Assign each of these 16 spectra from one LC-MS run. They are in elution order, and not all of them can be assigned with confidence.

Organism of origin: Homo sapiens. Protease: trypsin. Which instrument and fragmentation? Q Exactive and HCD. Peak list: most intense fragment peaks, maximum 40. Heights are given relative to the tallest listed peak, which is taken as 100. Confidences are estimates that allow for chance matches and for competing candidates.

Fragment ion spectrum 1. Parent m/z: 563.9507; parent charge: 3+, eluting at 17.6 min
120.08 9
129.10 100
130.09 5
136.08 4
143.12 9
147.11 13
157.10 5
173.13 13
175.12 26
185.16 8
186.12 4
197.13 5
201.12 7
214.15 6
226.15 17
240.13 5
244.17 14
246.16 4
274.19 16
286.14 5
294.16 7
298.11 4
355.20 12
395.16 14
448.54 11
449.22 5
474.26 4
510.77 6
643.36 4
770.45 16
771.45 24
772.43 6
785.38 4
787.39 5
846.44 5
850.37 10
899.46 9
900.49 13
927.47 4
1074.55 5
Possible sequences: {"VGGTSDVEVNEK[Carbamidomethyl]KDR": "outside chance, 15%", "VGGTSDVEVNEKK[Carbamidomethyl]DR": "outside chance, 15%", "VGGTSDVEVNE[Carbamidomethyl]KKDR": "outside chance, 5%", "none of these": "favoured, 65%"}
Peak labels (first sequence): 129.10: a2 | 175.12: y1 | 787.39: y14-NH3++ | 1074.55: y8 | 846.44: y6 | 157.10: b2 | 186.12: a3

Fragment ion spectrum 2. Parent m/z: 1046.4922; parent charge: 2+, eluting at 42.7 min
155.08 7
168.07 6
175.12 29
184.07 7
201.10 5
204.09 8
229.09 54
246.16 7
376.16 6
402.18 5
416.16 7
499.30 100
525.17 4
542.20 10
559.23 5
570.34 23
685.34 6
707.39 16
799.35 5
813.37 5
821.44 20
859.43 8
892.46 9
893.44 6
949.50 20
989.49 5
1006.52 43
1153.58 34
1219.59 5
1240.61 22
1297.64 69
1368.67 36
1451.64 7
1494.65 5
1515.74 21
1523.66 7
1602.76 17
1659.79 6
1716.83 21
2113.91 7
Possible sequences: none found

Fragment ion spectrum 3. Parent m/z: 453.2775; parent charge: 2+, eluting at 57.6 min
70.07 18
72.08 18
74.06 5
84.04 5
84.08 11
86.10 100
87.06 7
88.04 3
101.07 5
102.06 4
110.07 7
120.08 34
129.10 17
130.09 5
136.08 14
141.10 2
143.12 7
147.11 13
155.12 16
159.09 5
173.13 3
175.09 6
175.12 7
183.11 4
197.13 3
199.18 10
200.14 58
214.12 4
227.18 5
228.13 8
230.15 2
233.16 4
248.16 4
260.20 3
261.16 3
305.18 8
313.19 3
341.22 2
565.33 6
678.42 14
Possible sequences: {"[Carbamidomethyl]-GILLFGTK": "favoured, 70%", "none of these": "outside chance, 30%"}
Peak labels: 86.10: Imm-L/I | 200.14: a2 | 120.08: Imm-F | 129.10: y1-H2O | 678.42: y6 | 147.11: y1 | 84.08: Imm-K-NH3 | 199.18: IL-CO internal | 228.13: b2 | 305.18: y3 | 87.06: a1 | 565.33: y5 | 130.09: y1-NH3 | 227.18: IL internal | 74.06: Imm-T | 233.16: LF-CO internal | 248.16: y2 | 261.16: LF internal | 341.22: b3 | 230.15: y2-H2O

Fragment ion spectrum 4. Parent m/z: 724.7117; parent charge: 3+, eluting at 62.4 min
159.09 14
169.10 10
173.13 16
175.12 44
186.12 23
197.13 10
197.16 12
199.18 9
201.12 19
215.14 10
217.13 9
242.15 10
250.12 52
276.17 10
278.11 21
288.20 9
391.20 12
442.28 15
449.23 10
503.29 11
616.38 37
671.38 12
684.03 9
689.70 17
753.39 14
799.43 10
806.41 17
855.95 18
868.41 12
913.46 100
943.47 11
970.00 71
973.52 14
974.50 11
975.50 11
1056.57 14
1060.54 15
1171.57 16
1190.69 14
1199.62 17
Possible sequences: {"[Carbamidomethyl]-KLDVSIEMPEELDISQLR": "outside chance, 35%", "none of these": "favoured, 65%"}
Peak labels: 175.12: y1 | 616.38: y5 | 186.12: b1 | 503.29: y4 | 288.20: y2

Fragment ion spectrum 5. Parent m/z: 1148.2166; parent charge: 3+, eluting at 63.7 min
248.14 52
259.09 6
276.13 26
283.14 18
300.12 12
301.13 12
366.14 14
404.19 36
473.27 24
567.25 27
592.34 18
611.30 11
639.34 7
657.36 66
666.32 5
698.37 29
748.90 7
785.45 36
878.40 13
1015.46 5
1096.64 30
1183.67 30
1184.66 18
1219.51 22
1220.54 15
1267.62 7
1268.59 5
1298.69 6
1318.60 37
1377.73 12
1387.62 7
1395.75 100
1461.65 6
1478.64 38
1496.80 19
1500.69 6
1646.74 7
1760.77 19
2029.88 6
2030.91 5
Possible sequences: {"[Carbamidomethyl]-AFQYVETHGEVC[Carbamidomethyl]PANWTPDSPTIKPSPAASK": "uncertain, 60%", "none of these": "uncertain, 40%"}
Peak labels: 1395.75: y14 | 657.36: y7 | 248.14: a2 | 1478.64: b12 | 1318.60: b11 | 404.19: b3 | 785.45: y8 | 1096.64: y11 | 1183.67: y12 | 698.37: y14++ | 567.25: b4 | 276.13: b2 | 473.27: y5 | 1760.77: b15 | 1496.80: y15 | 283.14: PAN internal | 592.34: y12++ | 878.40: b7-H2O | 300.12: PDS internal | 301.13: NW internal | 1377.73: y14-H2O | 611.30: PDSPTI internal | 639.34: y7-H2O | 1646.74: b14 | 748.90: y15++ | 2029.88: b17-H2O | 1298.69: y13 | 1015.46: b8-H2O | 666.32: b5

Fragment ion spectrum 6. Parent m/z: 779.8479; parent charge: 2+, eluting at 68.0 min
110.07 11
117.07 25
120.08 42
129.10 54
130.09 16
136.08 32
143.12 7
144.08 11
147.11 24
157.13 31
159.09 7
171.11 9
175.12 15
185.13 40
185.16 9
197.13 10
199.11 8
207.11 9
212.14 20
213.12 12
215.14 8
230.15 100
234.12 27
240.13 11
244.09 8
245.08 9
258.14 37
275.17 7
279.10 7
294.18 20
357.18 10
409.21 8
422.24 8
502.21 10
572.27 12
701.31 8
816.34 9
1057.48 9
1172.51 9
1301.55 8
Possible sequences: {"[Carbamidomethyl]-SLEDLQDEYDFK": "favoured, 65%", "none of these": "outside chance, 35%"}
Peak labels: 230.15: a2 | 129.10: y1-H2O | 120.08: Imm-F | 258.14: b2 | 136.08: Imm-Y | 117.07: a1 | 147.11: y1 | 294.18: y2 | 130.09: y1-NH3 | 572.27: y4 | 240.13: b2-H2O | 502.21: b4 | 357.18: DLQ internal | 245.08: ED internal | 816.34: y6 | 1057.48: y8 | 1172.51: y9 | 1301.55: y10 | 244.09: QD internal | 701.31: y5 | 409.21: y3 | 279.10: YD internal

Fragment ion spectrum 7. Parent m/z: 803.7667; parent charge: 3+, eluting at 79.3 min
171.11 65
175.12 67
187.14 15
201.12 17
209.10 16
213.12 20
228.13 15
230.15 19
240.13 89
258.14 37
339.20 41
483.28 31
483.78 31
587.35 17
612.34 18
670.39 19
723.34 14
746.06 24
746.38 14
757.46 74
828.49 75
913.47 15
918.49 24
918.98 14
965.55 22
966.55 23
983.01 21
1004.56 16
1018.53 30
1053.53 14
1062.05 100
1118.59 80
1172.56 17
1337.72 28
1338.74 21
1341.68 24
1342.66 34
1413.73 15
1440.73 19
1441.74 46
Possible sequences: {"[Carbamidomethyl]-ISVAGVTSSNVGYLAHAIHQVTK": "uncertain, 40%", "none of these": "uncertain, 60%"}
Peak labels: 240.13: b2-H2O | 171.11: b1 | 339.20: b3-H2O | 258.14: b2 | 1018.53: y20-NH3++ | 1337.72: y12 | 983.01: y19-NH3++ | 230.15: a2 | 612.34: y5 | 1004.56: y9 | 913.47: y17++ | 228.13: VAG internal

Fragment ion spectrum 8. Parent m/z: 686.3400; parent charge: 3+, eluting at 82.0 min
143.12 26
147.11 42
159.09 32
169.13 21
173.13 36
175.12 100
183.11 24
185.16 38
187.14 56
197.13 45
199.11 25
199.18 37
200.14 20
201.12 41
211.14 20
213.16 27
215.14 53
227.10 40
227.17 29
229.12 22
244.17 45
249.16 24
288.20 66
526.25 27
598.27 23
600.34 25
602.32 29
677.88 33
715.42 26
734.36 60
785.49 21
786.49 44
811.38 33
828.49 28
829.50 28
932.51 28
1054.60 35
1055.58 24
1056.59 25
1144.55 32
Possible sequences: {"[Carbamidomethyl]-GGHFAAFEEPELLAQDIR": "outside chance, 25%", "GGH[Carbamidomethyl]FAAFEEPELLAQDIR": "outside chance, 10%", "none of these": "favoured, 65%"}
Peak labels (first sequence): 175.12: y1 | 288.20: y2 | 1054.60: y9 | 602.32: y5 | 829.50: y7 M+1 | 828.49: y7 | 715.42: y6 | 598.27: b6

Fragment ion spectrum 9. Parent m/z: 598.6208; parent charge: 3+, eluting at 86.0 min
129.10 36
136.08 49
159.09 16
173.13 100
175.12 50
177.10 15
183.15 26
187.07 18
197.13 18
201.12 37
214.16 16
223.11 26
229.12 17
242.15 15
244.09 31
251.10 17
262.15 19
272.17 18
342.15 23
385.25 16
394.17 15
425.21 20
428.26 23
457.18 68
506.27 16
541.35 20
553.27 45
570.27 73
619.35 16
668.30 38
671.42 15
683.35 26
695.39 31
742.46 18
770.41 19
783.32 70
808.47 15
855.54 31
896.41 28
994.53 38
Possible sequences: {"[Carbamidomethyl]-FHDLLSQLDDQYSR": "favoured, 65%", "FH[Carbamidomethyl]DLLSQLDDQYSR": "outside chance, 10%", "none of these": "outside chance, 25%"}
Peak labels (first sequence): 173.13: LS-CO internal | 570.27: b4 | 783.32: y6 | 457.18: b3 | 175.12: y1 | 136.08: Imm-Y | 553.27: y4 | 668.30: y5 | 201.12: LS internal | 244.09: DQ internal | 896.41: y7 | 683.35: b5 | 223.11: YS-CO internal | 342.15: b2 | 425.21: y3 | 262.15: y2 | 251.10: YS internal | 229.12: DL internal | 214.16: QL-CO internal | 506.27: b8++ | 177.10: a1 | 242.15: QL internal

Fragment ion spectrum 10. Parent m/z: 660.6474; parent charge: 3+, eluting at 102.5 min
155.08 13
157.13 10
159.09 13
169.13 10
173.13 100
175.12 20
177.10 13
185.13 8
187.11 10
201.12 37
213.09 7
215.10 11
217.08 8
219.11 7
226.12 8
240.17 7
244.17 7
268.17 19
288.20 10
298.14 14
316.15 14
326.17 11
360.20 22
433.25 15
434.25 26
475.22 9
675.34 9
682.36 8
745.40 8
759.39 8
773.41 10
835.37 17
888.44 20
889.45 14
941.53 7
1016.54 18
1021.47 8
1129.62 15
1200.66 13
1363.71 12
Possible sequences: {"[Carbamidomethyl]-FSPDLWGVSVC[Carbamidomethyl]TVDGQR": "outside chance, 35%", "none of these": "favoured, 65%"}
Peak labels: 360.20: y3 | 175.12: y1 | 835.37: y7 | 298.14: TVD-H2O internal | 316.15: TVD internal | 177.10: a1 | 159.09: Imm-W | 326.17: PDL internal | 675.34: y6 | 475.22: y4 | 1021.47: y9

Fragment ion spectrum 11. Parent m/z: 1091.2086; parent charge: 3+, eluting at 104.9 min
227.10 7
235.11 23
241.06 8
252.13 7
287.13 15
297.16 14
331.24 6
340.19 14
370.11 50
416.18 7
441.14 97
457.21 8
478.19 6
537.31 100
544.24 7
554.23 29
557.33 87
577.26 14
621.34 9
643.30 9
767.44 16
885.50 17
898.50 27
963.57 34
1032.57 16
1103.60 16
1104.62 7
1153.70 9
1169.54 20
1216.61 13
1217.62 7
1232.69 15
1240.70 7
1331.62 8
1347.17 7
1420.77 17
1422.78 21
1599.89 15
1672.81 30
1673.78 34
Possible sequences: {"SFENVSVESVDSSSEKGNFSPLELDNVLLK picked at isotope +2": "uncertain, 60%", "none of these": "uncertain, 40%"}
Peak labels: 235.11: b2 | 577.26: b5 | 1153.70: y10 | 1347.17: y25++ | 1240.70: y11 | 478.19: b4

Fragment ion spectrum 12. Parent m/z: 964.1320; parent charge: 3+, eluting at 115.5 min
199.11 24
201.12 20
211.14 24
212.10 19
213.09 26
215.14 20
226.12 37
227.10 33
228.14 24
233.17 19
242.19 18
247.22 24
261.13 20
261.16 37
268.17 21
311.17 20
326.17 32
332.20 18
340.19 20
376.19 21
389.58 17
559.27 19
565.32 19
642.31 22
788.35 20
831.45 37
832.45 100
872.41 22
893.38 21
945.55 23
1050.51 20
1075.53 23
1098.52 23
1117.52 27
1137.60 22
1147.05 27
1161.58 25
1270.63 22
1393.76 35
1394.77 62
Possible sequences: {"YC[Carbamidomethyl]SSDQVEIFSSLLQRSMSLNIGGAK": "outside chance, 25%", "DLPATSPETFNYC[Carbamidomethyl]TPVLSC[Carbamidomethyl]SKVM[Oxidation]KK picked at isotope +1": "outside chance, 20%", "none of these": "uncertain, 55%"}
Peak labels (first sequence): 831.45: y16++ | 201.12: y2-NH3 | 332.20: y4

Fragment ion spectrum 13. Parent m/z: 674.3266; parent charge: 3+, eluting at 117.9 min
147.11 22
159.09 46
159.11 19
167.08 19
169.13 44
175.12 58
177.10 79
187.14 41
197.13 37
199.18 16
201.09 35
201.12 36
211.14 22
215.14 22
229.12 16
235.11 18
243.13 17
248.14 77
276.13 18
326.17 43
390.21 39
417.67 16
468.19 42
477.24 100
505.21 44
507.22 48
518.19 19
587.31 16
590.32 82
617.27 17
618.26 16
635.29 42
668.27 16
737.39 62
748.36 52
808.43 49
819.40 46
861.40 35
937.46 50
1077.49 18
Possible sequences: {"[Carbamidomethyl]-FAGGDYTTTIEAFISASGR": "favoured, 75%", "none of these": "outside chance, 25%"}
Peak labels: 477.24: y5 | 590.32: y6 | 177.10: a1 | 248.14: a2 | 737.39: y7 | 175.12: y1 | 937.46: y9 | 808.43: y8 | 505.21: b5 | 187.14: TI-CO internal | 390.21: y4 | 197.13: TI-H2O internal | 201.12: IS internal | 201.09: EA internal | 215.14: TI internal | 276.13: b2 | 243.13: IE internal | 668.27: b6

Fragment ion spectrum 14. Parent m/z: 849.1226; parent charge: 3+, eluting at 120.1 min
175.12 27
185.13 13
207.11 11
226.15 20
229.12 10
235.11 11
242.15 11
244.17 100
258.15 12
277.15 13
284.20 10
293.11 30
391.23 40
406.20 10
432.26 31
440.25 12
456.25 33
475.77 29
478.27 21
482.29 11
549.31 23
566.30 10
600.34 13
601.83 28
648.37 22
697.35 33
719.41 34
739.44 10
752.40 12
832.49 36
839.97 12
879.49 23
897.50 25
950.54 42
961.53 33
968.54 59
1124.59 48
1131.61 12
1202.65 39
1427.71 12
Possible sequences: {"FDDFLIRHQIKYLGLMEHLR picked at isotope +1": "uncertain, 60%", "none of these": "uncertain, 40%"}
Peak labels: 968.54: y8 | 950.54: y8-H2O | 475.77: y8-H2O++ | 175.12: y1 | 897.50: y14++ | 1131.61: y9 | 235.11: a2 | 284.20: LGL internal | 566.30: y9++

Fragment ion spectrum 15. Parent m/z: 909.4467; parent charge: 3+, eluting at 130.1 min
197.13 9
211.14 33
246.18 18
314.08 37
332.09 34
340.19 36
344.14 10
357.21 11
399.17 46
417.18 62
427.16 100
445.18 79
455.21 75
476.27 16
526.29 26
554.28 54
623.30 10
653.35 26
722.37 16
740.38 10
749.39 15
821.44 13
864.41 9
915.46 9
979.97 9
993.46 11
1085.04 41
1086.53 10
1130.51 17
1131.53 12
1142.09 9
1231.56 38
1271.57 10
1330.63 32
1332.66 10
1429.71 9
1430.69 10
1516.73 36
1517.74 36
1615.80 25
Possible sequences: {"C[Pyro-carbamidomethyl]TSLLPLEDVVSVVTHEDC[Carbamidomethyl]ITEVK": "favoured, 70%", "none of these": "outside chance, 30%"}
Peak labels: 427.16: b4-H2O | 445.18: b4 | 455.21: PLED internal | 417.18: a4 | 554.28: PLEDV internal | 1085.04: y19++ | 1231.56: y10 | 314.08: b3-H2O | 1517.74: y13 M+1 | 340.19: PLE internal | 1516.73: y13 | 332.09: b3 | 211.14: LP internal | 1330.63: y11 | 653.35: PLEDVV internal | 1615.80: y14 | 246.18: y2 | 1130.51: y9 | 476.27: y4 | 749.39: y6 | 357.21: y3-H2O | 993.46: y8 | 344.14: EDV internal | 1429.71: y12 | 979.97: y17++ | 864.41: y7 | 915.46: y16++

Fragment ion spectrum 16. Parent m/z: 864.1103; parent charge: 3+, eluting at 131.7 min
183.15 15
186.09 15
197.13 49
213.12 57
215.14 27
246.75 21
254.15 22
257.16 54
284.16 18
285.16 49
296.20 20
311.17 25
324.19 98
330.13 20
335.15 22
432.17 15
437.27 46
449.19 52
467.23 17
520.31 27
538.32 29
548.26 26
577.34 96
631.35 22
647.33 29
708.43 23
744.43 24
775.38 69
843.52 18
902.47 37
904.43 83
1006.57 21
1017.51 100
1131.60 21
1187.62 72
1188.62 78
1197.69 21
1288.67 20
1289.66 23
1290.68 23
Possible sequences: {"VPNGAKQADSDIPLDRLTISYC[Carbamidomethyl]R picked at isotope +1": "outside chance, 25%", "none of these": "favoured, 75%"}
Peak labels: 197.13: b2 | 647.33: b13++ | 311.17: b3 | 335.15: y2 | 284.16: b6++